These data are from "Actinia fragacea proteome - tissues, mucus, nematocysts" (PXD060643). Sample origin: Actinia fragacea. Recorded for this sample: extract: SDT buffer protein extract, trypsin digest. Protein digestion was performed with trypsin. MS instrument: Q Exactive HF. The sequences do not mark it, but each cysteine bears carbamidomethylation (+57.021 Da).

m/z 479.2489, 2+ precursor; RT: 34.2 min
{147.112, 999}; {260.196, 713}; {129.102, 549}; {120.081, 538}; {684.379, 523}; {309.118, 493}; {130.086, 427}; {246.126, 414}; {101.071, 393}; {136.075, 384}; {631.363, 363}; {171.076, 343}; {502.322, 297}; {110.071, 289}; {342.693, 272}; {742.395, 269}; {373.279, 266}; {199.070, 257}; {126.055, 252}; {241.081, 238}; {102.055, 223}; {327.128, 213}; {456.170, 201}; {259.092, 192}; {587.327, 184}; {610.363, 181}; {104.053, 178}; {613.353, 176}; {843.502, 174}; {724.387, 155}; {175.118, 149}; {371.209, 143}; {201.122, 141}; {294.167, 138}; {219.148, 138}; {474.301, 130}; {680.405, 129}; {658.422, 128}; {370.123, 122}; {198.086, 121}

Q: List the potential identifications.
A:
  (pyro)-QSQEEILK [99%]

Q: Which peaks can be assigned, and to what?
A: 101.071 [imm. Q], 102.055 [imm. E], 129.102 [y_1-18], 130.086 [y_1-17], 147.112 [y_1], 171.076 [a_2], 199.070 [b_2], 241.081 [internal-EE-18], 259.092 [internal-EE], 260.196 [y_2], 309.118 [b_3-18], 327.128 [b_3], 371.209 [y_6-18^2], 373.279 [y_3], 456.170 [b_4], 502.322 [y_4], 613.353 [y_5-18], 631.363 [y_5], 742.395 [y_6-17]

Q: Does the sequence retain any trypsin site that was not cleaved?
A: Zero.

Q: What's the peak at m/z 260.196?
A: The peak at m/z 260.196 comes from y_2, that is, the last 2 residues (LK), charge 1+.